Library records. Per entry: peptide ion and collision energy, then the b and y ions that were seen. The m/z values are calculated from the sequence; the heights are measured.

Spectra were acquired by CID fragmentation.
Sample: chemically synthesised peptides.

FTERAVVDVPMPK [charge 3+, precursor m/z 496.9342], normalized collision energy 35
MZ 147.113, height 1, ann y_1
MZ 188.107, height 1, ann y_3 2+
MZ 236.633, height 10, ann y_4 2+
MZ 244.166, height 7, ann y_2
MZ 249.123, height 9, ann b_2
MZ 286.167, height 5, ann y_5 2+
MZ 303.156, height 3, ann b_5 2+
MZ 343.681, height 18, ann y_6 2+
MZ 352.690, height 37, ann b_6 2+
MZ 375.206, height 6, ann y_3
MZ 378.166, height 2, ann b_3
MZ 393.215, height 50, ann y_7 2+
MZ 402.224, height 36, ann b_7 2+
MZ 442.749, height 6, ann y_8 2+
MZ 459.738, height 30, ann b_8 2+
MZ 472.259, height 100, ann y_4
MZ 478.268, height 19, ann y_9 2+
MZ 509.272, height 20, ann b_9 2+
MZ 534.267, height 5, ann b_4
MZ 556.318, height 3, ann y_10 2+
MZ 557.798, height 7, ann b_10 2+
MZ 571.327, height 20, ann y_5
MZ 605.304, height 6, ann b_5
MZ 620.840, height 67, ann y_11 2+
MZ 623.318, height 9, ann b_11 2+
MZ 671.363, height 27, ann y_12 2+
MZ 671.845, height 27, ann b_12 2+
MZ 686.354, height 71, ann y_6
MZ 704.373, height 39, ann b_6
MZ 785.423, height 35, ann y_7
MZ 803.441, height 9, ann b_7
MZ 884.491, height 1, ann y_8
MZ 918.468, height 20, ann b_8
MZ 955.528, height 1, ann y_9
MZ 1017.536, height 2, ann b_9
MZ 1245.630, height 1, ann b_11

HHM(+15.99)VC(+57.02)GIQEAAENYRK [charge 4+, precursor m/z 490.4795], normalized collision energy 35
MZ 141.392, height 1, ann b_3 3+
MZ 147.113, height 1, ann y_1
MZ 152.111, height 1, ann y_2 2+
MZ 156.097, height 1, ann y_3 3+
MZ 194.112, height 1, ann y_4 3+
MZ 211.584, height 3, ann b_3 2+
MZ 261.118, height 9, ann b_4 2+
MZ 275.125, height 14, ann b_2
MZ 284.460, height 1, ann b_7 3+
MZ 284.484, height 1, ann y_7 3+
MZ 290.664, height 3, ann y_4 2+
MZ 303.214, height 2, ann y_2
MZ 327.146, height 24, ann b_8 3+
MZ 327.498, height 24, ann y_8 3+
MZ 341.133, height 14, ann b_5 2+
MZ 355.185, height 4, ann y_5 2+
MZ 369.644, height 11, ann b_6 2+
MZ 370.160, height 6, ann b_9 3+
MZ 370.184, height 6, ann y_9 3+
MZ 390.704, height 9, ann y_6 2+
MZ 393.839, height 5, ann b_10 3+
MZ 407.879, height 7, ann y_10 3+
MZ 417.518, height 3, ann b_11 3+
MZ 422.160, height 5, ann b_3
MZ 426.186, height 38, ann b_7 2+
MZ 426.222, height 38, ann y_7 2+
MZ 460.533, height 2, ann b_12 3+
MZ 466.277, height 8, ann y_3
MZ 480.230, height 12, ann y_12 3+
MZ 513.252, height 2, ann y_13 3+
MZ 521.229, height 15, ann b_4
MZ 552.901, height 1, ann b_14 3+
MZ 554.737, height 86, ann b_9 2+
MZ 554.773, height 86, ann y_9 2+
MZ 562.264, height 8, ann y_14 3+
MZ 580.320, height 8, ann y_4
MZ 590.255, height 13, ann b_10 2+
MZ 604.935, height 2, ann b_15 3+
MZ 607.951, height 2, ann y_15 3+
MZ 611.315, height 16, ann y_10 2+
MZ 625.774, height 5, ann b_11 2+
MZ 639.826, height 100, ann y_11 2+
MZ 681.260, height 5, ann b_5
MZ 690.295, height 3, ann b_12 2+
MZ 709.363, height 6, ann y_5
MZ 719.841, height 59, ann y_12 2+
MZ 738.281, height 15, ann b_6
MZ 747.317, height 1, ann b_13 2+
MZ 769.375, height 2, ann y_13 2+
MZ 780.400, height 7, ann y_6
MZ 851.365, height 8, ann b_7
MZ 851.437, height 8, ann y_7
MZ 980.480, height 1, ann y_8
MZ 1108.466, height 1, ann b_9
MZ 1108.538, height 1, ann y_9

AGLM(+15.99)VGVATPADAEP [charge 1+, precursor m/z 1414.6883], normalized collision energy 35
MZ 488.254, height 1, ann b_5
MZ 502.214, height 1, ann y_5
MZ 545.275, height 1, ann b_6
MZ 599.267, height 9, ann y_6
MZ 644.344, height 5, ann b_7
MZ 700.315, height 9, ann y_7
MZ 715.381, height 5, ann b_8
MZ 771.352, height 4, ann y_8
MZ 816.428, height 23, ann b_9
MZ 870.420, height 1, ann y_9
MZ 913.481, height 1, ann b_10
MZ 927.442, height 4, ann y_10
MZ 984.518, height 5, ann b_11
MZ 1026.510, height 3, ann y_11
MZ 1099.545, height 16, ann b_12
MZ 1170.582, height 15, ann b_13
MZ 1173.546, height 1, ann y_12
MZ 1286.630, height 1, ann y_13
MZ 1299.625, height 100, ann b_14
MZ 1343.651, height 1, ann y_14